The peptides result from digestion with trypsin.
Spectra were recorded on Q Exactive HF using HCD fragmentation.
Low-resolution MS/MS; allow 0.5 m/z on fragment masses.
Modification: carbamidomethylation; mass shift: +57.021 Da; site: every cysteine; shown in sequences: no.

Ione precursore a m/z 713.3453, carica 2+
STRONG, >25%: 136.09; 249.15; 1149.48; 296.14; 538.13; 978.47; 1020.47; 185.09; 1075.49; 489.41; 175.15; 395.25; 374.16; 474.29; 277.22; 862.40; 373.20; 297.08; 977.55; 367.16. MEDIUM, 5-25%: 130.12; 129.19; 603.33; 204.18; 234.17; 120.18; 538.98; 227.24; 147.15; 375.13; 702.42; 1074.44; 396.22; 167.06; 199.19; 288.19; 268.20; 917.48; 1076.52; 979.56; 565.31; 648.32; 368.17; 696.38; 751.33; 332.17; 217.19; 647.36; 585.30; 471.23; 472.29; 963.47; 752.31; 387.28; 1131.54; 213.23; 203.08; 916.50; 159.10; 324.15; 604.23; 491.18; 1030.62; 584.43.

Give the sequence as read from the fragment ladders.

The 2+ precursor ion, m/z 713.3453, has neutral mass 1424.676 Da.

We read the y series from the C-terminus, starting from water plus a proton (19.018):
y1 175.15: +156.13 = R
y2 288.19: +113.04 = L/I
y3 474.29: +186.10 = W
y4 603.33: +129.04 = E
y5 702.42: +99.09 = V
y6 862.40: +159.98 = C(+57.02)
y7 963.47: +101.07 = T
y8 1020.47: +57.00 = G
y9 1149.48: +129.01 = E
Remainder from the last y ion to MH+: 276.20 = possibly E + F, or E + M(+15.99), or L/I + Y (order not shown)

These singly charged ions give only part of the sequence: [gap 276.20]EGTCVEWLR. Mass does not tell L from I, so L stands for either.

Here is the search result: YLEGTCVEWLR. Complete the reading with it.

276.20 Da is YL, whose residues add up to 276.147.
Peptide mass: 1424.676 Da (calculated).

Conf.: high, 99%
Assignments: 159.10 is imm W, 175.15 is y(1), 249.15 is a(2), 277.22 is b(2), 288.19 is y(2), 474.29 is y(3), 585.30 is y(4)-H2O, 603.33 is y(4), 702.42 is y(5), 862.40 is y(6), 963.47 is y(7), 1020.47 is y(8), 1131.54 is y(9)-H2O, 1149.48 is y(9)